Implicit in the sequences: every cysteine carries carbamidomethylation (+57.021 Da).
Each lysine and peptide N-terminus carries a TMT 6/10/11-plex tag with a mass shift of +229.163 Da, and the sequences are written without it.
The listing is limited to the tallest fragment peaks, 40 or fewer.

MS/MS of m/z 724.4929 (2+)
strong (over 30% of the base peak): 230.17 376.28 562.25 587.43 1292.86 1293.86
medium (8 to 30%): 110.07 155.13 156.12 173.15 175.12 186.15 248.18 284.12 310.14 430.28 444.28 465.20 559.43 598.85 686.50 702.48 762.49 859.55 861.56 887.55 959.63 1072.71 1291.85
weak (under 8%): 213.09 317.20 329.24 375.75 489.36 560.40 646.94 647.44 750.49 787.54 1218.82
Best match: KVTTAIK
ID confidence: very strong
Mods: only the fixed ones
Elemental formula: C58[13C]12H125N12[15N]3O16
Monoisotopic mass: 1446.9742 Da
Mass error: -2.1 ppm
Intensity explained: 38%
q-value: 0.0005
Observed mass: 1446.971 Da
Assignments: 230.17 whole tag; 376.28 y1; 489.36 y2; 559.43 a1; 560.40 y3; 587.43 b1; 686.50 b2; 762.49 y5; 787.54 b3; 861.56 y6; 959.63 b5; 1072.71 b6

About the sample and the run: Proteins were cut into peptides with trypsin. Instrument and fragmentation method: Q Exactive, HCD.